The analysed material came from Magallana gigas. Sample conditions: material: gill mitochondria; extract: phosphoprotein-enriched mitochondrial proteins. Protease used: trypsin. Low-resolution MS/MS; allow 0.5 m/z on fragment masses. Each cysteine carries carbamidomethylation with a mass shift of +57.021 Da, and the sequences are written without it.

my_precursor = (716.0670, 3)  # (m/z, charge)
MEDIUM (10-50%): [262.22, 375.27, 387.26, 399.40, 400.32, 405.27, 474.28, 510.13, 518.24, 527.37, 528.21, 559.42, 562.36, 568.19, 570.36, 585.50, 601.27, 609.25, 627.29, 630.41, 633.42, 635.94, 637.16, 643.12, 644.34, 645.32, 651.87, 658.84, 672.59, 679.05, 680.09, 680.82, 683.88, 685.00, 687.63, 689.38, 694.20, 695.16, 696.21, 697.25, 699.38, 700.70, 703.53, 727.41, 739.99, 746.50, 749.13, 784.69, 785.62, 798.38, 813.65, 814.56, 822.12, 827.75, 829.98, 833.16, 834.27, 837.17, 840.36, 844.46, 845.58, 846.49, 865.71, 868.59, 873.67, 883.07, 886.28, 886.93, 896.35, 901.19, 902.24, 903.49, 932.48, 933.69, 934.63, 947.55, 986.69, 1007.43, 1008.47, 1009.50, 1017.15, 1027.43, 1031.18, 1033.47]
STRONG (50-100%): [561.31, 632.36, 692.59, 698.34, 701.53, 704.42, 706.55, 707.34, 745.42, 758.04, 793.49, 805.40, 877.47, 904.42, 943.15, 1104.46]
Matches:
1) KLSAPETIGNQYVLASVISR (prob. 0.99)
Mods: none
Calculated monoisotopic mass: 2145.1794 Da
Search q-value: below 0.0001
Measured neutral mass: 2145.179 Da
Residues whose order the peaks leave open: K1-A4, P5-T7, G9-Q11
Labelled peaks:
ion	m/z
y(2)	262.22
y(3)	375.27
y(4)	474.28
y(5)	561.31
y(6)	632.36
y(7)	745.42
y(8)	844.46
y(9)	1007.43
b(4)	400.32
b(7)	727.41
b(8)	840.36
b(11)(2+)	570.36
b(12)(2+)	651.87
b(13)(2+)	701.53
b(14)(2+)	758.04
b(15)(2+)	793.49
b(16)(2+)	837.17
b(17)(2+)	886.28
b(18)(2+)	943.15
b(19)(2+)	986.69
y(5) isotope	562.36
y(6) isotope	633.42
y(7) isotope	746.50
y(8) isotope	845.58